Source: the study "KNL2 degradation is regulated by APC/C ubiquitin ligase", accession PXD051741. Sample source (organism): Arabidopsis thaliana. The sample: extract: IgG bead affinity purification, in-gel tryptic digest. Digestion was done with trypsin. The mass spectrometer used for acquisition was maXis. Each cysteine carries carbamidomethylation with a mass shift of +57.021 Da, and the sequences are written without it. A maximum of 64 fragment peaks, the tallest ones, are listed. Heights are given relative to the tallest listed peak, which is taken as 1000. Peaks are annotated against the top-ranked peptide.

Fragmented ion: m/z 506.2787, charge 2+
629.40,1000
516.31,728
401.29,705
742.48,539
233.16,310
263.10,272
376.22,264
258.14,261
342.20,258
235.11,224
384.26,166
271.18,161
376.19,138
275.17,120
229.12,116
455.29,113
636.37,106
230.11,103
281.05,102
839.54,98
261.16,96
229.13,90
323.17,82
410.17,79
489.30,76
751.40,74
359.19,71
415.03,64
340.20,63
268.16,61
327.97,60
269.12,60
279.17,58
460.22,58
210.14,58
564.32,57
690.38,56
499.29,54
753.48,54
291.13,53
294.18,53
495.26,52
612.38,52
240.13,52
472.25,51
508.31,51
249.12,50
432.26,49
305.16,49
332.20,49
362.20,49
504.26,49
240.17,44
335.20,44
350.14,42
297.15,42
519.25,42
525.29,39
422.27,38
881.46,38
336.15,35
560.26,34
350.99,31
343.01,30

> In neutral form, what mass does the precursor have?
Subtract 1.00728 from the m/z and multiply the result by 2: 1010.543 Da.

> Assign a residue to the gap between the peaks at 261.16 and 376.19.
The distance between the peaks is 115.03, which fits the residue mass of aspartate (D), 115.03.

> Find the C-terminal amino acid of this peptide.
K, that is, lysine.

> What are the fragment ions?
275.17 [y2 +QK]; 376.22 [y3 +T]; 489.30 [y4 +L]; 636.37 [y5 +F]; 751.40 [y6 +D]; 261.16 [b2 +IF]; 376.19 [b3 +D]; 258.14 [y2-NH3]; 359.19 [y3-NH3]; 233.16 [a2]

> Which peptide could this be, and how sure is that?
IFDFLTQK
Estimated confidence: 0.99

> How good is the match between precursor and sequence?
Calculated m/z: 506.2791; error: -0.8 ppm.

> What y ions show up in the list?
y2, y3, y4, y5 and y6.

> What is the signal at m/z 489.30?
The peak at m/z 489.30 comes from y4, that is, the last 4 residues (LTQK), charge 1+.